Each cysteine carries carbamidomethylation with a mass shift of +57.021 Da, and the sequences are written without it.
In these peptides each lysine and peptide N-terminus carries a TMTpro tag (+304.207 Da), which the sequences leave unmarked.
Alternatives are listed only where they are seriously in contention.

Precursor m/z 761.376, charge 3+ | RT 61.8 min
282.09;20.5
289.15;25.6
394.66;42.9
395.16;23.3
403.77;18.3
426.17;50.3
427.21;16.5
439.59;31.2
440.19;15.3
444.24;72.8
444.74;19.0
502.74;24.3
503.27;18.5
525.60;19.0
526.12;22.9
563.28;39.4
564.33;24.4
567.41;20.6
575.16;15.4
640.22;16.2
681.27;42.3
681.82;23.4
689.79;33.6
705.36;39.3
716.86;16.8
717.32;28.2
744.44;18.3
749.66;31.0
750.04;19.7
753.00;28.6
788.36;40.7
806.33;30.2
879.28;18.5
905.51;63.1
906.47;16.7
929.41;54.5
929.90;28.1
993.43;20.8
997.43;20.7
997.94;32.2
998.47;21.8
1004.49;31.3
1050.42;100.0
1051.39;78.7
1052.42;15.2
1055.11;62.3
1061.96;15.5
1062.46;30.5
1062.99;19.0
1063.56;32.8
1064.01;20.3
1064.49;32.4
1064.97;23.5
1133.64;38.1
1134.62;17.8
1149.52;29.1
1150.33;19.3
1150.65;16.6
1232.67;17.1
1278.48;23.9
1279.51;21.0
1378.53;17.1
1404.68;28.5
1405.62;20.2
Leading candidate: DEGVTVVEVGDWEHHNR, near certain
PTMs: only the fixed ones | Molecular formula: C92[13C]7H149N27[15N]2O33 | Monoisotopic mass: 2281.1048 Da | Share of listed intensity explained: 54% | Source protein: N-acetylmuramoyl-L-alanine amidase domain-containing protein (KY5_5376c, A0A291QFY1) | Position in protein: 16-32 | Protein's organism: Streptomyces formicae | Observed mass: 2281.106 Da | Stretches of unproven order: D1-V4, W12-E13, N16-R17
Fragment ions: 289.15 [y2] | 426.17 [y3] | 563.28 [y4] | 282.09 [y4 2+] | 439.59 [y6 2+] | 993.43 [y7] | 1050.42 [y8] | 526.12 [y8 2+] | 1149.52 [y9] | 575.16 [y9 2+] | 1278.48 [y10] | 640.22 [y10 2+] | 689.79 [y11 2+] | 705.36 [b4] | 806.33 [b5] | 905.51 [b6] | 1004.49 [b7] | 1133.64 [b8] | 567.41 [b8 2+] | 1232.67 [b9] | 1404.68 [b11] | 929.41 [b14 2+] | 997.94 [b15 2+] | 788.36 [b5-H2O] | 427.21 [y3 iso1] | 906.47 [b6 iso1] | 1051.39 [y8 iso1] | 1134.62 [b8 iso1] | 1150.33 [y9 iso1] | 1279.51 [y10 iso1] | 1405.62 [b11 iso1]

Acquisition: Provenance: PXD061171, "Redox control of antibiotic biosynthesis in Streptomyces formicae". Species of origin: Streptomyces formicae. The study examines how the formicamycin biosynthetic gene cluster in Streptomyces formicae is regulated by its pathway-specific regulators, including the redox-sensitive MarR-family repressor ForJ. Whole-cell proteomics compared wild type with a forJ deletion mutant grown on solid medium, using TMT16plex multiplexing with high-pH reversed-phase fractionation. Conditions of this sample: material: whole-cell biomass; medium: SFM agar; time: 5 days growth. Protein digestion was performed with trypsin. Acquisition: CID on Orbitrap Eclipse. Low-resolution MS/MS; allow 0.5 m/z on fragment masses.